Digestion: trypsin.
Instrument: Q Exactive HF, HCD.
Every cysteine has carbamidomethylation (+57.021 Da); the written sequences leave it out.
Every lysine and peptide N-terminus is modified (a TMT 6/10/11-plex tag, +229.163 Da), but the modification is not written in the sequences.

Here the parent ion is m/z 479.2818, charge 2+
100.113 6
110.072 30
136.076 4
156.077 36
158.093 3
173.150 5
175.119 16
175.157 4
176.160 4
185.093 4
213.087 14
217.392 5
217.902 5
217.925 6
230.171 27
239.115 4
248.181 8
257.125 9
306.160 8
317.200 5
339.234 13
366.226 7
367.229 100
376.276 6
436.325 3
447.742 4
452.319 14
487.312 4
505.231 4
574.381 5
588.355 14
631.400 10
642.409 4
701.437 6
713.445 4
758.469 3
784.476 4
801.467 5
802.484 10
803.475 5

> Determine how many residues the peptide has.
Its length is 7 residues.

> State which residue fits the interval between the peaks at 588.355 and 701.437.
Here the gap is 113.082, a match for leucine or isoleucine (L/I) with its residue mass of 113.084.

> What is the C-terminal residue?
Residue: histidine (H).

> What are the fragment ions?
* 110.072 = immonium H
* 156.077 = y1
* 230.171 = intact tag
* 239.115 = y2-H2O
* 257.125 = y2
* 317.200 = b1
* 487.312 = b3
* 588.355 = b4
* 701.437 = b5
* 784.476 = b6-H2O
* 802.484 = b6

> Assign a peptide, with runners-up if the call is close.
SIGTITH
Confidence in the match: high

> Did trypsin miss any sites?
Missed cleavages: none.

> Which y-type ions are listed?
y1 and y2.

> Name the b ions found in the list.
b1, b3, b4, b5 and b6.